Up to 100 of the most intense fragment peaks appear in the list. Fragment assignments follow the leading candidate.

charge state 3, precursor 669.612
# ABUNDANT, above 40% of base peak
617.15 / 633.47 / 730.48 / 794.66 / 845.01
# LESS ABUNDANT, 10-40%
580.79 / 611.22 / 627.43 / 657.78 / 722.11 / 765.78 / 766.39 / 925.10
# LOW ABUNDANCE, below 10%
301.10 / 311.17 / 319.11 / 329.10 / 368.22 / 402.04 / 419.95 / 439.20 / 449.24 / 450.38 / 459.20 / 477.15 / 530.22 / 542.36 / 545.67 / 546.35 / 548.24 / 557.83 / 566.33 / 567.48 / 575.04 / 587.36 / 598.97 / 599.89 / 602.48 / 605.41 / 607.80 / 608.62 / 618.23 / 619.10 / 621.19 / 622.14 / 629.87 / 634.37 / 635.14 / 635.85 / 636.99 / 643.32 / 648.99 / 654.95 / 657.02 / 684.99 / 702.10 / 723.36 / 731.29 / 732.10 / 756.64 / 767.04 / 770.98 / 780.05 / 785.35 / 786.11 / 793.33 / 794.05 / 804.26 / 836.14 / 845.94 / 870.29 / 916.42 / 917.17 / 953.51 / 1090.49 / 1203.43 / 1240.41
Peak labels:
mz,ion
449.24,y4
621.19,y6 +GD
793.33,y8 +AT
1090.49,y10 +HC(+57.02)
545.67,y10^2
602.48,y11^2 +L
702.10,y13^2 +AQ
730.48,y14^2 +G
765.78,y15^2 +A
794.66,y16^2 +G
845.01,y17^2 +T
925.10,y18^2 +C(+57.02)
617.15,y18^3
319.11,b3 +TGC(+57.02)
477.15,b5 +TG
605.41,b7 +AG
643.32,b13^2
780.05,b16^2 +TGD
722.11,y7 or b15^2
450.38,y4 isotope
622.14,y6 isotope
Best match: TGC(+57.02)TGAGAQLHC(+57.02)ATGDC(+57.02)GGR
Estimated probability: 99%
Could also be: none
Modifications: carbamidomethylation on C3, carbamidomethylation on C12 and carbamidomethylation on C17
Molecular formula: C75H123N29O30S3
Monoisotopic mass: 2005.8153 Da
Share of listed intensity explained: 58%
Source protein: Os01g0839900 protein (Os01g0839900, A0A8J8Y991)
Taxon: Oryza sativa
Precursor neutral mass: 2005.814 Da
Order not shown by the fragments: T1-G2, A8-Q9, H11-C12, G15-D16, C17-R20

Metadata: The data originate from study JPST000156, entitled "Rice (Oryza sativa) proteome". The biological material was derived from Oryza sativa. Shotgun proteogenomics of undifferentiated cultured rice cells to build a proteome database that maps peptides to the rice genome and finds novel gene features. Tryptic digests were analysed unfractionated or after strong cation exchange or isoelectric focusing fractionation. Tryptic digests of cultured rice cell proteins, optionally fractionated by SCX or IEF; nanoLC-MS/MS on an LTQ Orbitrap hybrid ion trap-orbitrap. Experimental condition: material: undifferentiated cultured cells; extract: tryptic digest; fraction: SCX fraction 2. Proteins were subjected to digestion with trypsin. Measurements were performed with LTQ Orbitrap as the instrument. Low-resolution MS/MS; allow 0.5 m/z on fragment masses.